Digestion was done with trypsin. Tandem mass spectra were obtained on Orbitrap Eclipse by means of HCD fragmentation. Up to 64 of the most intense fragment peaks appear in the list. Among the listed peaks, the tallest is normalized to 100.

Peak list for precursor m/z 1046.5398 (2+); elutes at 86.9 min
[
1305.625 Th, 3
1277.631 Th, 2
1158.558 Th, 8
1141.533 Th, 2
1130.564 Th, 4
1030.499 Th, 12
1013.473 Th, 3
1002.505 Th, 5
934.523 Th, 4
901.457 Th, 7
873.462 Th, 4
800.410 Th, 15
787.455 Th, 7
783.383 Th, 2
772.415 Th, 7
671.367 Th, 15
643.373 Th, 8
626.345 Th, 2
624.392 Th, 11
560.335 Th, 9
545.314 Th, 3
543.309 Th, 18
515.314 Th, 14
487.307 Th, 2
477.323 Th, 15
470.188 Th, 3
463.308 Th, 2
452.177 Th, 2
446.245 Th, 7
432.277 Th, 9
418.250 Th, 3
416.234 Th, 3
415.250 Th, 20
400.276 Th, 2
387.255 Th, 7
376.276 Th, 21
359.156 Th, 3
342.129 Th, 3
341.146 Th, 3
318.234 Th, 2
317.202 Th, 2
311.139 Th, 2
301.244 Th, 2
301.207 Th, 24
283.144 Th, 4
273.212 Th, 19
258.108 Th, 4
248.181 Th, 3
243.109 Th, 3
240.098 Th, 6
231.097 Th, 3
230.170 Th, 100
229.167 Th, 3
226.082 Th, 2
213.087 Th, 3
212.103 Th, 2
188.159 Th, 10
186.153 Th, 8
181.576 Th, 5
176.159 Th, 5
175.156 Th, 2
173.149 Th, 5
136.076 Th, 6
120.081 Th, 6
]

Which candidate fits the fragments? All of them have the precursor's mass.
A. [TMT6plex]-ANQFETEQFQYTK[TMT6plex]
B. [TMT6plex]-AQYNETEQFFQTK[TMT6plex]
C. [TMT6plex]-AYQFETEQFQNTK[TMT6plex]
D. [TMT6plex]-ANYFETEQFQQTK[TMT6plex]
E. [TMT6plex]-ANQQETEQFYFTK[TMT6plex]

E: [TMT6plex]-ANQQETEQFYFTK[TMT6plex]. b and y ions with a match: 5 for A, 3 for B, 3 for C, 4 for D and 14 for E.

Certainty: very high
Fragment ions: 120.081 is imm(F), 136.076 is imm(Y), 213.087 is int(ET-H2O), 230.170 is tag ion, 231.097 is int(ET), 240.098 is int(QE-H2O), 243.109 is int(NQ), 258.108 is int(QE), 273.212 is a1+, 283.144 is int(FY-CO), 301.207 is b1+, 311.139 is int(FY), 341.146 is int(QET-H2O), 359.156 is int(QET), 376.276 is y1+, 387.255 is a2+, 415.250 is b2+, 477.323 is y2+, 515.314 is a3+, 543.309 is b3+, 624.392 is y3+, 643.373 is a4+, 671.367 is b4+, 772.415 is a5+, 783.383 is b5-NH3+, 787.455 is y4+, 800.410 is b5+, 873.462 is a6+, 901.457 is b6+, 934.523 is y5+, 1002.505 is a7+, 1013.473 is b7-NH3+, 1030.499 is b7+, 1130.564 is a8+, 1141.533 is b8-NH3+, 1158.558 is b8+, 1277.631 is a9+, 1305.625 is b9+